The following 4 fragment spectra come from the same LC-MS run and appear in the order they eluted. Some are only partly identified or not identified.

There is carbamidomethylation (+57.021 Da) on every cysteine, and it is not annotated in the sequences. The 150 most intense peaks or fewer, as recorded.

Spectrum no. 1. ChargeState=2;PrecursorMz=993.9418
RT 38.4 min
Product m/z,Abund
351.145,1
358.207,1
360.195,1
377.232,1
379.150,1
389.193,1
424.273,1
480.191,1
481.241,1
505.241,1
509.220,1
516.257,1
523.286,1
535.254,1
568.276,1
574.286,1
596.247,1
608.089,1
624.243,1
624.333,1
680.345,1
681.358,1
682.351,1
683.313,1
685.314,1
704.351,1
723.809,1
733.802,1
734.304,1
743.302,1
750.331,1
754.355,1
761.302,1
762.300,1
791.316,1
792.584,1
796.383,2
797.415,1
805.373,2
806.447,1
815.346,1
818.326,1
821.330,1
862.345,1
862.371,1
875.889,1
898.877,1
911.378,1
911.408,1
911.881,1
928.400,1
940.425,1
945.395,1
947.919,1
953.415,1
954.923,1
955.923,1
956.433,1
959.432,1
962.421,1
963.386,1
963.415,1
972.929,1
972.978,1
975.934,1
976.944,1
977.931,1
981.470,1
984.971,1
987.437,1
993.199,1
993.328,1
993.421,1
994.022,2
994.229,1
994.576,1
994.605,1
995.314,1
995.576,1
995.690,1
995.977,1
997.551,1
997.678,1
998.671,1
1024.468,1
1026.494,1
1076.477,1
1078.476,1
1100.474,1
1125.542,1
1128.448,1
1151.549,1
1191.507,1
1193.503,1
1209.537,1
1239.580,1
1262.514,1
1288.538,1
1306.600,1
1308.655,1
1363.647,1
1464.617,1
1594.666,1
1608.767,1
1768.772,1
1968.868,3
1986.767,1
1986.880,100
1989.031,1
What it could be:
1. AFCTGSHTTLDDGTFQTK [uncertain, 60%]
Peaks accounted for: [(1986.880, "parent"), (796.383, "y7"), (862.345, "b8"), (754.355, "y14++"), (1768.772, "y16"), (1125.542, "y10"), (761.302, "b7"), (1076.477, "b10"), (681.358, "y6"), (911.408, "y8"), (762.300, "b7 isotope"), (911.881, "b17-H2O++"), (523.286, "y4"), (875.889, "y16-H2O++"), (945.395, "b9-H2O"), (480.191, "b4"), (351.145, "a3"), (1363.647, "y12"), (624.333, "y5"), (624.243, "b6"), (596.247, "a6"), (1191.507, "b11"), (358.207, "y3-H2O"), (1464.617, "b14")]

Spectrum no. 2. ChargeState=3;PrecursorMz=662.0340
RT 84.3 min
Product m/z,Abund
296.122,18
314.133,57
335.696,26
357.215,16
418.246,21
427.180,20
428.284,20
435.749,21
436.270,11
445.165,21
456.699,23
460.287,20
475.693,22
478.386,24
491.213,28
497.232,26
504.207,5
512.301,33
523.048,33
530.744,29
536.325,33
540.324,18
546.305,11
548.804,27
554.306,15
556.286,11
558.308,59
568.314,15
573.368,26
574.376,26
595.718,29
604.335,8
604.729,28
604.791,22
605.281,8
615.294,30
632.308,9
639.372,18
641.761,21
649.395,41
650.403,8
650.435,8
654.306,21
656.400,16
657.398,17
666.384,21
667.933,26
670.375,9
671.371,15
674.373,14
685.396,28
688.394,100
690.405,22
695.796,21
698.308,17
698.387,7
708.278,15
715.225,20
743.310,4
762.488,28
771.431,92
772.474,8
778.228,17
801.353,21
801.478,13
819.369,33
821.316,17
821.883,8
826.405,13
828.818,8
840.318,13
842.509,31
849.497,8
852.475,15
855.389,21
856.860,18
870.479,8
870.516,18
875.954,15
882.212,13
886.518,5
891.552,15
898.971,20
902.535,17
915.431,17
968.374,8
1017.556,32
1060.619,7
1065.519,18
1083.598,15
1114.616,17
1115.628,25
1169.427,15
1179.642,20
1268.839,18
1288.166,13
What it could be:
1. KLDVSIDVPDTLDLTALR [secure, 99%]
Mods: none
Chemical formula: C87H150N22O30
Bond coverage: 10 of 17
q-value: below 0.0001
Peaks accounted for: [(688.394, "y6"), (771.431, "b7"), (314.133, "internal-PDT"), (1017.556, "y9"), (548.804, "y10-H2O++"), (335.696, "y6-H2O++"), (573.368, "y5"), (435.749, "b8++"), (427.180, "internal-DVPD"), (460.287, "y4"), (296.122, "internal-PDT-H2O"), (639.372, "b6-NH3"), (902.535, "y8"), (1114.616, "y10"), (357.215, "b3"), (656.400, "b6"), (671.371, "y6-NH3"), (852.475, "b8-H2O"), (801.478, "y7"), (670.375, "y6-H2O"), (870.479, "b8")]

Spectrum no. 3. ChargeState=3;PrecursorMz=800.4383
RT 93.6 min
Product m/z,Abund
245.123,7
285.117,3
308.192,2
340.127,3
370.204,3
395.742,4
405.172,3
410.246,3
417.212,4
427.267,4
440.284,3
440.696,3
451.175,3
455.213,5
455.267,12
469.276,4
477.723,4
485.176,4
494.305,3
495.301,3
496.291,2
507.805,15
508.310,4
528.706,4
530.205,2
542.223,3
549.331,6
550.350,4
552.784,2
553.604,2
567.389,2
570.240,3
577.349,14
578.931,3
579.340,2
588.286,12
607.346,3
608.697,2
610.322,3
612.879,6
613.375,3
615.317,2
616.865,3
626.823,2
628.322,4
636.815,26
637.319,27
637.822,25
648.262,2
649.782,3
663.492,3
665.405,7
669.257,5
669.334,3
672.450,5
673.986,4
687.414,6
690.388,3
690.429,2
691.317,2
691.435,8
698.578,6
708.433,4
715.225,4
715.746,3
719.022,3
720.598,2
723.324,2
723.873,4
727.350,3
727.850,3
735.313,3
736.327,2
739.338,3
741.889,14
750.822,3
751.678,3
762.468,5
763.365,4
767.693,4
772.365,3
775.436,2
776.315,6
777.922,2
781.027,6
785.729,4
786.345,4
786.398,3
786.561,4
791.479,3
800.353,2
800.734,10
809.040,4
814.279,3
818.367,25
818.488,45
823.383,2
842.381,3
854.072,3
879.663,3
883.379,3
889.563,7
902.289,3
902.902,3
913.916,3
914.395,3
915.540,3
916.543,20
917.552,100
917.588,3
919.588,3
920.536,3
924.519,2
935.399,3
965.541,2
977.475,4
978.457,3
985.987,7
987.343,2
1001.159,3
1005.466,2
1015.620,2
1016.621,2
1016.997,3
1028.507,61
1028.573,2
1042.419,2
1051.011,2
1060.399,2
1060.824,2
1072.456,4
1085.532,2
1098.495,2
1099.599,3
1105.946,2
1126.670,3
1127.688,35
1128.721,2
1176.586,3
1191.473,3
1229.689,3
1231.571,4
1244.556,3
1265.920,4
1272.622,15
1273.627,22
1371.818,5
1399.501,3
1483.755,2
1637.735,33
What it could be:
1. AIVHGVIAGVPIPFPIPIEDGCK [probable, 90%]
Mods: only the fixed ones
Chemical formula: C112H179N27O29S
Bond coverage: 9 of 22
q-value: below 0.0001
Peaks accounted for: [(917.552, "b10"), (1028.507, "y9"), (818.488, "b9"), (1127.688, "b12"), (637.319, "y11++ isotope"), (636.815, "y11++"), (637.822, "y11++ 2nd isotope"), (818.367, "y7"), (1273.627, "y11 isotope"), (1272.622, "y11"), (507.805, "b11++"), (577.349, "b6"), (741.889, "y13++"), (455.267, "internal-PIPF"), (588.286, "y10++"), (665.405, "internal-PIPFPI"), (889.563, "a10"), (612.879, "b13++"), (455.213, "internal-PIED"), (1371.818, "b14"), (508.310, "b11++ isotope"), (1099.599, "y21-NH3++"), (613.375, "b13++ isotope"), (791.479, "b16++"), (690.429, "b7")]

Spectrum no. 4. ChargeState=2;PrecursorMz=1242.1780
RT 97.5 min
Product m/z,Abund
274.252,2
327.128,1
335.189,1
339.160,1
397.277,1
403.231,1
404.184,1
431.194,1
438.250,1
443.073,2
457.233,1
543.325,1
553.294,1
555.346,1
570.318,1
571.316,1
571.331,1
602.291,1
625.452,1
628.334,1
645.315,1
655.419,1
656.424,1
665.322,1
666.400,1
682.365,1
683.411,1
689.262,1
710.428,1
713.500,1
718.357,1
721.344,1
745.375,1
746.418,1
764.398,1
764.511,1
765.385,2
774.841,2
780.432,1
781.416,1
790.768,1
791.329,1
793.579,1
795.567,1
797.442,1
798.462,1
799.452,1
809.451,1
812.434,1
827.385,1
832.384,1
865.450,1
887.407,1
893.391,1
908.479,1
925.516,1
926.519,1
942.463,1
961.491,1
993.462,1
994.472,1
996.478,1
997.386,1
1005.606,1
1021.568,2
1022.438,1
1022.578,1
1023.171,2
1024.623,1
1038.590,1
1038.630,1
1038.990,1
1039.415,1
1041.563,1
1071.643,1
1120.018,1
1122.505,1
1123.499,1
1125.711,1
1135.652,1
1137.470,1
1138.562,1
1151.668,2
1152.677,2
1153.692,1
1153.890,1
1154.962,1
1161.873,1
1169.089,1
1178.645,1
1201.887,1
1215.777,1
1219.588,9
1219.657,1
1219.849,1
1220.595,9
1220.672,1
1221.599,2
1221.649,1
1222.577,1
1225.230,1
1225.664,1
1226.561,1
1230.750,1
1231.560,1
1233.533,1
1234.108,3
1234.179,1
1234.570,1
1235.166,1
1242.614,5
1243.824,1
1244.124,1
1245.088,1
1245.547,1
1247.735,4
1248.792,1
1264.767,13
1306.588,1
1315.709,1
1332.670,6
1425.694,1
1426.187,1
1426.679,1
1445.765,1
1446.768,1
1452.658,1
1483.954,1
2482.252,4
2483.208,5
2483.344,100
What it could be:
1. AGSLQILNQLLLPQETVFDEVR [secure, 99%]
Mods: none
Chemical formula: C111H183N29O35
Bond coverage: 13 of 21
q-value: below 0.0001
Peaks accounted for: [(2483.344, "parent"), (1264.767, "b12"), (1220.595, "y10 isotope"), (1219.588, "y10"), (1332.670, "y11"), (1247.735, "b12-NH3"), (1151.668, "b11"), (1221.599, "y10 2nd isotope"), (1152.677, "b11 isotope"), (1021.568, "b10-NH3"), (683.411, "b7"), (764.398, "y6"), (994.472, "y8"), (1038.590, "b10"), (665.322, "y5"), (865.450, "y7"), (780.432, "b8-NH3"), (926.519, "b9 isotope"), (457.233, "b5"), (570.318, "b6"), (797.442, "b8"), (925.516, "b9"), (403.231, "y3"), (1022.578, "b10-NH3 isotope"), (571.316, "b6 isotope"), (1446.768, "y12 isotope"), (553.294, "b6-NH3"), (1445.765, "y12"), (908.479, "b9-NH3")]

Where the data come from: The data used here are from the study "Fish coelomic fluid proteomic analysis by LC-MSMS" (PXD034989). Digested with trypsin. The mass spectrometer was timsTOF Pro.